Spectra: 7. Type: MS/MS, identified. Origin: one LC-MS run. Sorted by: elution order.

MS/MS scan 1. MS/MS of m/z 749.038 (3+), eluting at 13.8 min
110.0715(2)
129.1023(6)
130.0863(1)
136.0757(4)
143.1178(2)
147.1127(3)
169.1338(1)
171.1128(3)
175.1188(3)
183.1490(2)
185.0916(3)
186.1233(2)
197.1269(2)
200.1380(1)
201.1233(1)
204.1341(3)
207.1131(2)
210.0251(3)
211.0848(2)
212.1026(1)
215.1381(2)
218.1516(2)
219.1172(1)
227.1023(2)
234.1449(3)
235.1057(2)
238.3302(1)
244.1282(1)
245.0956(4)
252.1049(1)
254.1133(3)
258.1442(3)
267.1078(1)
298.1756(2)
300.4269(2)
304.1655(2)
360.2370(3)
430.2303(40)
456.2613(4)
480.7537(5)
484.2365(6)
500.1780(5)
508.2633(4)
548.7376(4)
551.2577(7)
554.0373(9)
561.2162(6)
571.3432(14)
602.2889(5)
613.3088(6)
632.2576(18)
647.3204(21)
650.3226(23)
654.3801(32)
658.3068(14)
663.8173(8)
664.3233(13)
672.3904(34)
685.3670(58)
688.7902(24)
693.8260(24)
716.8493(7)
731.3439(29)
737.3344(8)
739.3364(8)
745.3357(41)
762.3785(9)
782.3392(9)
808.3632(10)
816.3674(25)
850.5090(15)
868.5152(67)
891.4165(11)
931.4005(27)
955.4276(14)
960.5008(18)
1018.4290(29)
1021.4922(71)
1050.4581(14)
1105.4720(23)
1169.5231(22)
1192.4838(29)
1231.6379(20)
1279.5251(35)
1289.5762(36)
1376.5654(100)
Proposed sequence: KETLVTPVPSSSSDASSSSYSK selected as M+1 - 0.99
Cleavages seen: 15 of 21
Fragment annotation: 129.1023 y1-H2O, 130.0863 y1-NH3, 136.0757 imm(Y), 147.1127 y1, 169.1338 int(PV-CO), 185.0916 int(PS), 197.1269 int(PV), 201.1233 int(VT), 215.1381 int(TL), 234.1449 y2, 258.1442 b2, 298.1756 int(VTP), 484.2365 y4, 561.2162 int(PSSSSD), 571.3432 b5, 654.3801 b6-H2O, 658.3068 y6, 672.3904 b6, 688.7902 y14^2, 745.3357 y7, 816.3674 y8, 850.5090 b8-H2O, 868.5152 b8, 931.4005 y9, 1018.4290 y10, 1105.4720 y11, 1192.4838 y12, 1279.5251 y13, 1376.5654 y14

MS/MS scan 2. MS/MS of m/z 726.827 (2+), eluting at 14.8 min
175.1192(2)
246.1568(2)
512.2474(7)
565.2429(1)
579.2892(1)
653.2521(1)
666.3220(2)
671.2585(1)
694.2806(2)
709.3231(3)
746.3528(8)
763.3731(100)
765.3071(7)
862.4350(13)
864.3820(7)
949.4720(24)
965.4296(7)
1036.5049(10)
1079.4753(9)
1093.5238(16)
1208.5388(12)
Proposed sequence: GGEDGSSVPSGFEAR selected as M+1 - 0.99
Cleavages seen: 10 of 14
Fragment annotation: 175.1192 y1, 246.1568 y2, 579.2892 y5, 666.3220 y6, 671.2585 b8-H2O, 746.3528 y7-NH3, 763.3731 y7, 862.4350 y8, 949.4720 y9, 1036.5049 y10, 1093.5238 y11, 1208.5388 y12

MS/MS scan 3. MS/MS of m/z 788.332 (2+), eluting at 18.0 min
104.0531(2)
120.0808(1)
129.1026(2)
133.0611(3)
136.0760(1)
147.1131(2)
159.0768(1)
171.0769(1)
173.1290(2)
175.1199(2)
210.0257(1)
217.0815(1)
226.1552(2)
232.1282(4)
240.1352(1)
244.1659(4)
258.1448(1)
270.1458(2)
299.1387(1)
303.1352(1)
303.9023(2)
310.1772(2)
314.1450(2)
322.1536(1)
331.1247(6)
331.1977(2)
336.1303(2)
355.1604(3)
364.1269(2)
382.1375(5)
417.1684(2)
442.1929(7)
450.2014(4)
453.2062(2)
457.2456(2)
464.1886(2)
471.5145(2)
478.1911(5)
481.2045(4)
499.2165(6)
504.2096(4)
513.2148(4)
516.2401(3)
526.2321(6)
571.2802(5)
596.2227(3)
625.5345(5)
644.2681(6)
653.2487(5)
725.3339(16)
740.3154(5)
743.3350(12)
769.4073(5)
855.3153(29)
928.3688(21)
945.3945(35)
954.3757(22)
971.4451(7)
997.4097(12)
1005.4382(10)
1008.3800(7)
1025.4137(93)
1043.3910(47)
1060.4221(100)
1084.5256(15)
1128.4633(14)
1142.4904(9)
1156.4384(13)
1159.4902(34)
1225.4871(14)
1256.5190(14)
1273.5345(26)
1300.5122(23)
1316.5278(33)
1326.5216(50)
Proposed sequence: GTGSNVDSDVAMSTVN plus a sodium ion in place of a proton (+21.982 Da), site not determined - 0.90
Fragment annotation: 104.0531 imm(M), 133.0611 y1, 159.0768 b2, 232.1282 y2, 303.1352 b4, 417.1684 b5, 499.2165 b6-NH3, 516.2401 b6, 653.2487 b7, 855.3153 b9, 954.3757 b10, 1008.3800 b11-NH3, 1025.4137 b11, 1043.3910 y10-NH3, 1060.4221 y10, 1128.4633 a12, 1156.4384 b12, 1159.4902 y11, 1225.4871 b13-H2O, 1256.5190 y12-NH3, 1273.5345 y12, 1326.5216 b14-H2O

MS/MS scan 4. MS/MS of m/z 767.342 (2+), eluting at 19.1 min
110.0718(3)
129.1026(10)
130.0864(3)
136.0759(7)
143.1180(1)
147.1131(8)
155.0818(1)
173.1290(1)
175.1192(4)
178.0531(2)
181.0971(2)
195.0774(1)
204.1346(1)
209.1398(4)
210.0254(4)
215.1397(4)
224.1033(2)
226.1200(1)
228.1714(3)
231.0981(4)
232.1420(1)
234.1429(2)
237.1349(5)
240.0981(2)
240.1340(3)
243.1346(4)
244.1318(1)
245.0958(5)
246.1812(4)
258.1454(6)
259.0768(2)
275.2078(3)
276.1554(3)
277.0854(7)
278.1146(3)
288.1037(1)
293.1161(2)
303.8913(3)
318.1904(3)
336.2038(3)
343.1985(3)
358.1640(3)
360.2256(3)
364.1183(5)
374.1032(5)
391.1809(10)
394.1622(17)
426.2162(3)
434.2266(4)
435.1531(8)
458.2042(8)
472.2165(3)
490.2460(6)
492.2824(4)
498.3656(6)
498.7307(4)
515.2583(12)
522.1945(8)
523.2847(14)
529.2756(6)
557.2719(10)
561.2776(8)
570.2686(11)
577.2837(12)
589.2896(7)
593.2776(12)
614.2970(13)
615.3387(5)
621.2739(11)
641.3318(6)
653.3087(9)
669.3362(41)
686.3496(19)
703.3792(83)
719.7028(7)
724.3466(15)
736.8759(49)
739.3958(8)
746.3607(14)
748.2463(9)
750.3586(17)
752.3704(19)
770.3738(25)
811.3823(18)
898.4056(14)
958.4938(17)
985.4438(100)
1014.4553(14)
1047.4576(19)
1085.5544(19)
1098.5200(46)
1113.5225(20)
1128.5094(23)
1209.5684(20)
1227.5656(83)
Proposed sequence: ASM(ox)ELSSSFSVDEK selected as M+1 - 0.99
Cleavages seen: 11 of 13
Fragment annotation: 129.1026 y1-H2O, 130.0864 y1-NH3, 147.1131 y1, 258.1454 y2-H2O, 276.1554 y2, 278.1146 a3, 288.1037 b3-H2O, 364.1183 int(SM(ox)E), 391.1809 y3, 435.1531 b4, 490.2460 y4, 577.2837 y5, 614.2970 y11^2, 724.3466 y6, 811.3823 y7, 898.4056 y8, 985.4438 y9, 1098.5200 y10, 1209.5684 y11-H2O, 1227.5656 y11

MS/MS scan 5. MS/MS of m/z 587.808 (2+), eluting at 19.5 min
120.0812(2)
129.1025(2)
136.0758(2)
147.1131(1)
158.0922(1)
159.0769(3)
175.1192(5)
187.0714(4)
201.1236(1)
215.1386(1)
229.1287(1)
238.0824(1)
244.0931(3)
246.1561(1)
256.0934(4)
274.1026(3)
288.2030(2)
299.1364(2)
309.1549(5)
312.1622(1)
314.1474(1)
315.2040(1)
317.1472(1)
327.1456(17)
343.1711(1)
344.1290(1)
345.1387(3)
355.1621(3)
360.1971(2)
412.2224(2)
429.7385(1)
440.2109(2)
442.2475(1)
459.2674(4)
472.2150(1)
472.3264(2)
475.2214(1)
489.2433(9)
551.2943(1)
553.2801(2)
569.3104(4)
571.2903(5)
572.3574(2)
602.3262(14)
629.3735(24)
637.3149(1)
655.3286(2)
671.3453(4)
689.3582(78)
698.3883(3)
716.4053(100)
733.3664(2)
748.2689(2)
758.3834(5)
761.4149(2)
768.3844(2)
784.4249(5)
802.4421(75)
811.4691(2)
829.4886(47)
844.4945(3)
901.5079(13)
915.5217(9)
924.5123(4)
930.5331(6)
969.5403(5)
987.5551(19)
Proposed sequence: DAGTISGLNVAR selected as M+1 - 0.98
Cleavages seen: 9 of 11
Fragment annotation: 158.0922 y1-NH3, 159.0769 a2, 175.1192 y1, 187.0714 b2, 201.1236 int(IS), 215.1386 int(TI), 229.1287 y2-NH3, 244.0931 b3, 246.1561 y2, 317.1472 a4, 345.1387 b4, 440.2109 b5-H2O, 459.2674 y4, 572.3574 y5, 629.3735 y6, 698.3883 y7-H2O, 716.4053 y7, 829.4886 y8, 930.5331 y9, 969.5403 y10-H2O, 987.5551 y10

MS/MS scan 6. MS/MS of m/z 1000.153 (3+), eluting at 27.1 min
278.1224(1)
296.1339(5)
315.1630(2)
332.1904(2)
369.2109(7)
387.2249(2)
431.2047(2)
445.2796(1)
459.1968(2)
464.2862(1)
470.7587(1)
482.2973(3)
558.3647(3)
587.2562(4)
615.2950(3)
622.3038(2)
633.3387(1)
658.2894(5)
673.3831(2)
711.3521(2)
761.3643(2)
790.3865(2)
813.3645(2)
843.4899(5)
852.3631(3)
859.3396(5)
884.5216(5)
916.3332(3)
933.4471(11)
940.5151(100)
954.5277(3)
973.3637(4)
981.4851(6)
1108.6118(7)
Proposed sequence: SAHYQAQNDATGESKDLAHQGLDLIQGK selected as M+3 - 0.85
Cleavages seen: 11 of 27
Fragment annotation: 278.1224 b3-H2O, 296.1339 b3, 315.1630 y3-NH3, 332.1904 y3, 431.2047 a4, 445.2796 y4, 459.1968 b4, 558.3647 y5, 587.2562 b5, 658.2894 b6, 673.3831 y6, 843.4899 y8, 852.3631 b16^2, 954.5277 y9-NH3, 1108.6118 y10

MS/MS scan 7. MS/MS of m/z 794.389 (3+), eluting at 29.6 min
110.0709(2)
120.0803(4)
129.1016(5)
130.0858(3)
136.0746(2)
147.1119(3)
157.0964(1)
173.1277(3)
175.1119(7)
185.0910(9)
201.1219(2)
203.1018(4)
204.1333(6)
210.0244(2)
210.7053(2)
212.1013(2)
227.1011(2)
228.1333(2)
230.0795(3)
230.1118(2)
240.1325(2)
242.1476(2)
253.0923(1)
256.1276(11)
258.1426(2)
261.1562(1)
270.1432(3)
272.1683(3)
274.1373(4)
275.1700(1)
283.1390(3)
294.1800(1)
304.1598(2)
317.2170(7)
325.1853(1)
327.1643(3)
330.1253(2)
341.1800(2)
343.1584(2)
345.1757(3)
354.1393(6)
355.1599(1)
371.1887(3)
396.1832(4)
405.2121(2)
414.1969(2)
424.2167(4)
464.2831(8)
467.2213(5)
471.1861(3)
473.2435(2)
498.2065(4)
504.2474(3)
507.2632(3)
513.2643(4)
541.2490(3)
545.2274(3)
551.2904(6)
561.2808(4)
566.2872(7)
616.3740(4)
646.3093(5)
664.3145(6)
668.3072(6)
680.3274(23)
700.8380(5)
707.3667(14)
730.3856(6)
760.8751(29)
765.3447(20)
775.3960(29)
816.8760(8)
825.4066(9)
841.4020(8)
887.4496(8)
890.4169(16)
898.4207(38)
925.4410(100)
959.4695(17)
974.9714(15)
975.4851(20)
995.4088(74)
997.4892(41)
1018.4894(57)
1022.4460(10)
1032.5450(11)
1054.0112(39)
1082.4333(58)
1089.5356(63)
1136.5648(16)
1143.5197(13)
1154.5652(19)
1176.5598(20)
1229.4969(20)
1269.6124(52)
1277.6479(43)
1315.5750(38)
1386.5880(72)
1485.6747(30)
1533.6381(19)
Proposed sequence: TTAASVAEESEGERGVVAGDFLGK selected as M+1 - 0.99
Cleavages seen: 12 of 23
Fragment annotation: 120.0803 imm(F), 129.1016 y1-H2O, 130.0858 y1-NH3, 147.1119 y1, 185.0910 b2-H2O, 203.1018 b2, 204.1333 y2, 212.1013 int(AAS-H2O), 228.1333 int(VAG), 230.1118 int(AAS), 240.1325 int(ASV-H2O), 256.1276 b3-H2O, 258.1426 int(ASV), 274.1373 b3, 317.2170 y3, 327.1643 b4-H2O, 330.1253 int(AEE), 343.1584 int(VAGD), 345.1757 b4, 414.1969 b5-H2O, 464.2831 y4, 473.2435 y10-NH3^2, 513.2643 b6-H2O, 707.3667 y7, 760.8751 y15^2, 816.8760 y16-NH3^2, 825.4066 y16^2, 925.4410 y18^2, 974.9714 y19^2, 1018.4894 y20^2, 1054.0112 y21^2, 1089.5356 y22^2

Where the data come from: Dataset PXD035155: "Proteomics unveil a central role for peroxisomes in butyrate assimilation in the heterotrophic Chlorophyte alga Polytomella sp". Sample from Polytomella sp. SAG 198.80. Sample conditions: strain: SAG 198.80; material: cells; medium: HAP medium with acetate (1 gC/L); time: exponential growth phase. Proteins were digested with trypsin. Data acquired on Q Exactive HF.